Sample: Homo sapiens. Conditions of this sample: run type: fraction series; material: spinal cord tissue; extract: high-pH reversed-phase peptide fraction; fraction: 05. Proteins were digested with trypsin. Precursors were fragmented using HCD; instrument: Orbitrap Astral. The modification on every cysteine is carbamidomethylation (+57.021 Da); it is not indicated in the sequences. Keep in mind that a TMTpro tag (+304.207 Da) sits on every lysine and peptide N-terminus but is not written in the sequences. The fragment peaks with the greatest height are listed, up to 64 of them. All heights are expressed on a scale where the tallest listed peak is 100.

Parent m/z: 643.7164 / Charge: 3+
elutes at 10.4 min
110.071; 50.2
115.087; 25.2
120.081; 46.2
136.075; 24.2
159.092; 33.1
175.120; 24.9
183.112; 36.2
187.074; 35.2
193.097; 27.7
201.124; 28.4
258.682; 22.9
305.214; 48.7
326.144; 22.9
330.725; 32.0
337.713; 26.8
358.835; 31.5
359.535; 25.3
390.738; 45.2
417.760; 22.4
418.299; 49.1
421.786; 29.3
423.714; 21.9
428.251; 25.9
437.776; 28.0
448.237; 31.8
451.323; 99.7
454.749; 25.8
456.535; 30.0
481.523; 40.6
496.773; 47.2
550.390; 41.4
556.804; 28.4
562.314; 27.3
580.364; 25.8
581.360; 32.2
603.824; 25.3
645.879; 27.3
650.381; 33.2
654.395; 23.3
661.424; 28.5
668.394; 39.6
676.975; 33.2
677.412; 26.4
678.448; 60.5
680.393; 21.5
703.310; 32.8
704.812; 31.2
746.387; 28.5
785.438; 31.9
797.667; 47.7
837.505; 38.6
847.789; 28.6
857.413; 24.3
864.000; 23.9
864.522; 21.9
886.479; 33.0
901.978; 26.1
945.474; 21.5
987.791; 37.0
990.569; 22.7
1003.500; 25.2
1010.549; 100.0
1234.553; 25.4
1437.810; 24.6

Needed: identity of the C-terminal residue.
Lysine (K).

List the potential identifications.
1. YISLNDLQQVK, fairly high, 95%

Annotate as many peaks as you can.
136.075: Imm-Y | 305.214: intact tag | 428.251: internal ISLN | 451.323: y1 | 550.390: y2 | 581.360: b2 | 650.381: b3-H2O | 661.424: y3-NH3 | 668.394: b3 | 678.448: y3 | 1010.549: b6